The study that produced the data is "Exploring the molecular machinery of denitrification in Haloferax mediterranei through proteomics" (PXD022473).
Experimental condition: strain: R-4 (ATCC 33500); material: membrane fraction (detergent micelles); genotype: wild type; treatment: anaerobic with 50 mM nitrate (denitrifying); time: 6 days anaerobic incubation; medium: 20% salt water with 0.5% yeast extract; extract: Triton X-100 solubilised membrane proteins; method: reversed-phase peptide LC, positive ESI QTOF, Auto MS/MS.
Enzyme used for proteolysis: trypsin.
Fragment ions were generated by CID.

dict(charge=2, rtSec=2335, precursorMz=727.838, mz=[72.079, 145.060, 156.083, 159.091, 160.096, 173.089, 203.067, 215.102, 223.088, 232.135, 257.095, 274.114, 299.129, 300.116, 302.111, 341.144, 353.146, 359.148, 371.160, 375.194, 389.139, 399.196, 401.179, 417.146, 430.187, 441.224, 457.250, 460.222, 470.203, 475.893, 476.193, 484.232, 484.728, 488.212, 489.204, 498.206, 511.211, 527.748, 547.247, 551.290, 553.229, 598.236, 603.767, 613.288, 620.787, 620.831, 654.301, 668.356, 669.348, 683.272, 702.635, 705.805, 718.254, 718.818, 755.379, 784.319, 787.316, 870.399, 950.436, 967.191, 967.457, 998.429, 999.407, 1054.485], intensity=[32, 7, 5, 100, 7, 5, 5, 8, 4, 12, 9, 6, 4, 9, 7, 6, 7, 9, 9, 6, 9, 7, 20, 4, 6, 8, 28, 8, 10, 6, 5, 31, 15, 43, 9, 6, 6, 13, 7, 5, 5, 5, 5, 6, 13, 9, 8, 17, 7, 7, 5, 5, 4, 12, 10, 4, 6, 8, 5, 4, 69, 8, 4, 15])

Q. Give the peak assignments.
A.
457.250,y_4
755.379,y_7
870.399,y_8
967.457,y_9
484.232,y_9²⁺
1054.485,y_10
527.748,y_10²⁺
620.787,y_11²⁺
215.102,b_2
401.179,b_3
488.212,b_4
787.316,b_7
998.429,b_9
950.436,y_9-NH3
470.203,b_4-H2O
203.067,int. DS
300.116,int. SPD
302.111,int. DW
511.211,int. PDSPN
72.079,imm(V)
159.091,imm(W)
160.096,imm(W) isotope

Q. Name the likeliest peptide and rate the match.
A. VDWSPDSPNPQGR
Probability: 99%

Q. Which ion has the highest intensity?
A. You are looking at imm(W) at m/z 159.091, which corresponds to the immonium ion of tryptophan.

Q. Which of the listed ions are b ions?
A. b2, b3, b4, b7 and b9.